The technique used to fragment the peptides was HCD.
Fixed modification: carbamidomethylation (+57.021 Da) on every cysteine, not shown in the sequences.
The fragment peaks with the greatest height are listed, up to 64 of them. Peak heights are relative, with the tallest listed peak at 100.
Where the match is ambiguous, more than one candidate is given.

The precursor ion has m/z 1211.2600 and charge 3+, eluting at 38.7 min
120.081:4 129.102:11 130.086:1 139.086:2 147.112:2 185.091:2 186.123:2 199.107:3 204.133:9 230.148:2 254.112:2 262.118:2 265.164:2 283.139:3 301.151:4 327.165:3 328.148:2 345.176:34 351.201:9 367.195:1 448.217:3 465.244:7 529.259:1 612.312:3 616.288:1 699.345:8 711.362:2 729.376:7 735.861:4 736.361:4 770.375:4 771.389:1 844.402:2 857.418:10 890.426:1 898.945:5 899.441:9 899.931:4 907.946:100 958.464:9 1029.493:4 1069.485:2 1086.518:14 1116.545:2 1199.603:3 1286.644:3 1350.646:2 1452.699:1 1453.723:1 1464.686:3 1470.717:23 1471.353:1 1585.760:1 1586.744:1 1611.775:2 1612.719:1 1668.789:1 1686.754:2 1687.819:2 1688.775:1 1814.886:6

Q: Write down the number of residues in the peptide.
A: 34 residues.

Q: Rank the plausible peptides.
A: KTEDTPDKKMEVASEKKTDPSSLGATSASFNFGK 98%

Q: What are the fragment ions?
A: F immonium at 120.081 | y1-H2O at 129.102 | y1-NH3 at 130.086 | y1 at 147.112 | internal PS at 185.091 | y2-H2O at 186.123 | internal TP at 199.107 | y2 at 204.133 | b2 at 230.148 | internal FN at 262.118 | internal SEK-H2O at 327.165 | b6-NH3++ at 328.148 | internal SEK at 345.176 | y3 at 351.201 | y4-NH3 at 448.217 | y4 at 465.244 | y5 at 612.312 | y6 at 699.345 | y15++ at 735.861 | y15++ isotope at 736.361 | y7 at 770.375 | y8 at 857.418 | y18-H2O++ at 898.945 | y18-NH3++ at 899.441 | y18++ at 907.946 | y9 at 958.464 | y10 at 1029.493 | y11-NH3 at 1069.485 | y11 at 1086.518 | y12 at 1199.603 | y13 at 1286.644 | y26-NH3++ at 1350.646 | y15-H2O at 1452.699 | y15 at 1470.717 | y17-H2O at 1668.789 | y18 at 1814.886

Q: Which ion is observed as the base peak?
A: What appears at m/z 907.946 is y18++, namely the last 18 residues (KTDPSSLGATSASFNFGK), charge 2+.

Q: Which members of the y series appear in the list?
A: y1, y2, y3, y4, y5, y6, y7, y8, y9, y10, y11, y12, y13, y15 and y18.